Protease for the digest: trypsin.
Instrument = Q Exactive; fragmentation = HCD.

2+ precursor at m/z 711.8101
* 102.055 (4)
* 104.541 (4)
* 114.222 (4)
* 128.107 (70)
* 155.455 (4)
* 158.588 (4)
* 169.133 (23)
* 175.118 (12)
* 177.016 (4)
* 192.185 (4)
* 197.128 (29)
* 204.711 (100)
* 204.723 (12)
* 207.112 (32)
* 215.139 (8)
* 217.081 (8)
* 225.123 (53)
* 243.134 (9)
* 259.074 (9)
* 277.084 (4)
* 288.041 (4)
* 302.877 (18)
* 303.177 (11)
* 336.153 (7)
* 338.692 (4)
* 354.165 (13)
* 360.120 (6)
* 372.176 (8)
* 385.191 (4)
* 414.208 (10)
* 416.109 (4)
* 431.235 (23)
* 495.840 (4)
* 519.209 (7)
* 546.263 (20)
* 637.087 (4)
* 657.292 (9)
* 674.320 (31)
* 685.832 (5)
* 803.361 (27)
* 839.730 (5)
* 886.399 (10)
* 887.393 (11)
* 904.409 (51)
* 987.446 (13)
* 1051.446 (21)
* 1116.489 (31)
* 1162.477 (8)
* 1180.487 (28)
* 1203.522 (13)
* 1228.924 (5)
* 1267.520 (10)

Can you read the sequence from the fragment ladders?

The uncharged mass of the precursor at m/z 711.8101 (2+) is 1421.606 Da.

With water plus a proton (19.018) as the starting point, the y ladder from the C-terminus reads:
y1 175.118: +156.100 = R
y2 303.177: +128.059 = Q
y3 431.235: +128.058 = Q
y4 546.263: +115.028 = D
y5 674.320: +128.057 = Q
y6 803.361: +129.041 = E
y7 904.409: +101.048 = T
y8 1051.446: +147.037 = M(+15.99)
y9 1180.487: +129.041 = E
y10 1267.520: +87.033 = S
Interval from the last y ion to the full peptide (MH+): 155.09 = L/I with the terminal +42.01

With a proton (1.007) as the starting point, the b ladder from the N-terminus reads:
b2 243.134: +242.127 = a gap that fits E + L/I, or K + N (order open)
b3 372.176: +129.042 = E
b4 519.209: +147.033 = M(+15.99)

The sequence assigned to this spectrum is [Acetyl]-LSEM[Oxidation]TEQDQQR, and its computed mass is 1421.609 Da. The masses do not tell L from I, so that choice is not read from the ladders.

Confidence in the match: fairly high
Peak annotations: 102.055 -> imm. E; 128.107 -> a1; 175.118 -> y1; 215.139 -> a2; 217.081 -> SE internal; 225.123 -> b2-H2O; 243.134 -> b2; 259.074 -> EM[Oxidation]-H2O internal; 277.084 -> EM[Oxidation] internal; 303.177 -> y2; 354.165 -> b3-H2O; 372.176 -> b3; 414.208 -> y3-NH3; 431.235 -> y3; 519.209 -> b4; 546.263 -> y4; 657.292 -> y5-NH3; 674.320 -> y5; 803.361 -> y6; 886.399 -> y7-H2O; 904.409 -> y7; 987.446 -> y8-CH4SO; 1051.446 -> y8; 1116.489 -> y9-CH4SO; 1162.477 -> y9-H2O; 1180.487 -> y9; 1203.522 -> y10-CH4SO; 1267.520 -> y10